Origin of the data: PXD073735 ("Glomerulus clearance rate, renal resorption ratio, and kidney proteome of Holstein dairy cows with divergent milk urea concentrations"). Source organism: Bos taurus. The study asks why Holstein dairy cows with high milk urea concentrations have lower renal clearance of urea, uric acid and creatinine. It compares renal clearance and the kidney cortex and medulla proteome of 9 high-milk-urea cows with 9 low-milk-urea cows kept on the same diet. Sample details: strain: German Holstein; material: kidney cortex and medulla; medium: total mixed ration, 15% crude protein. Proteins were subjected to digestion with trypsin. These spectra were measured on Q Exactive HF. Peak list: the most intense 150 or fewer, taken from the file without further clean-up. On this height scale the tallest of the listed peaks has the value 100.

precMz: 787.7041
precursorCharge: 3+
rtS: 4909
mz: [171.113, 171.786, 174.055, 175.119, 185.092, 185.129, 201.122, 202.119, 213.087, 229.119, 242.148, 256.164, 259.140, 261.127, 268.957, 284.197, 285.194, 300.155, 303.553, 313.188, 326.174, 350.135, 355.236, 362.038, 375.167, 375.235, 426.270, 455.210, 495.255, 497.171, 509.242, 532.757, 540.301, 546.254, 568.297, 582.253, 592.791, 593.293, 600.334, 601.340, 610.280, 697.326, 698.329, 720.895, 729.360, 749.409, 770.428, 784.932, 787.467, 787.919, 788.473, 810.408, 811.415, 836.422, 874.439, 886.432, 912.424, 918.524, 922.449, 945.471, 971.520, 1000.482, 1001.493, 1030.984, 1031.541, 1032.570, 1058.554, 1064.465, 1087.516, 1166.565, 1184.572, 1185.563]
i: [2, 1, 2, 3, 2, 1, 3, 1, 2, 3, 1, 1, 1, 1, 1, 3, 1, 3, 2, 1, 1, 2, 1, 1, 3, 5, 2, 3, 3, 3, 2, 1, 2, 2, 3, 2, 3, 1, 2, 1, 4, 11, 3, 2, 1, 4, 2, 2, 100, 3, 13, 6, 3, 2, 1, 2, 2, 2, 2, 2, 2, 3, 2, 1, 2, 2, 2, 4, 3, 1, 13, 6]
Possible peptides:
* SDFM[+15.9949]LPDLELPSW[+3.9949]LSTGNYR (very likely)
Modifications: oxidation on M4 and oxidation to kynurenine on W13
Molecular formula: C105H157N25O35S
Precursor error: -3.8 ppm
Protein: Ganglioside GM2 activator (GM2A, E1BI28)
Position in protein: 140-159
Precursor neutral mass: 2360.090 Da
Order taken from the database: S1-F3, L5-E9, S15-T16, G17-Y19
Identified fragments: y1 = 175.119, y4 = 509.242, y6 = 697.326, y7 = 810.408, y8 = 1000.482, y9 = 1087.516, y10 = 1184.572, y10++ = 592.791, b3 = 350.135, b4 = 497.171, b9 = 1064.465, y10-H2O = 1166.565, b5-CH4SO = 546.254, PSW[+3.9949] internal = 375.167, PDLE internal = 455.210, PDLEL internal = 568.297, y10++ isotope = 593.293, y6 isotope = 698.329, y7 isotope = 811.415, y8 isotope = 1001.493